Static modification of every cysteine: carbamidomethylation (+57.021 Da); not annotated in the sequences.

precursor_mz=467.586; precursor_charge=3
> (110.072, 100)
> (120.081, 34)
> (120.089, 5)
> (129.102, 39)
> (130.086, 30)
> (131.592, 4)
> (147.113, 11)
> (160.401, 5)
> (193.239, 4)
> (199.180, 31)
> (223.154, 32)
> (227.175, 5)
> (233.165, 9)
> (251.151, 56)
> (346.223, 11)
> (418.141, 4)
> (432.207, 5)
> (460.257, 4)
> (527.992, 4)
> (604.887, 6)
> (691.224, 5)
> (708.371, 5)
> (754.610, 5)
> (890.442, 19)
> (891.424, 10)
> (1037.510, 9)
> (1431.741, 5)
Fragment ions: 110.072 (imm. H), 251.151 (b2+), 129.102 (y1-H2O+), 120.081 (imm. F), 223.154 (a2+), 199.180 (int LL-CO), 130.086 (y1-NH3+), 890.442 (y7+), 147.113 (y1+), 346.223 (b3-H2O+), 1037.510 (y8+), 227.175 (int LL)
Top candidate: HLLFSANRWEK
Estimated confidence: probable, 90%
Modifications: none; Molecular formula: C65H97N19O16; Monoisotopic mass: 1399.7361 Da; Bonds covered: 4 of 10; Source protein: Probable thymidylate kinase (tmk, A0A060HPK4); Protein positions: 70-80; Species: Nitrososphaera viennensis; Neutral mass: 1399.736 Da; Order taken from the database: H1-L2, S5-E10

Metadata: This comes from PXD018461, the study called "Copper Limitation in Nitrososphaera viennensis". The material is from Nitrososphaera viennensis EN76. Recorded for this sample: strain: EN76; material: cells; treatment: copper limitation (TETA chelator); time: 13 days; extract: TRIzol protein extract. The proteins underwent trypsin digestion. Instrument used: Q Exactive Plus. Fragments with a clear isotope pattern were recalculated as singly charged ions.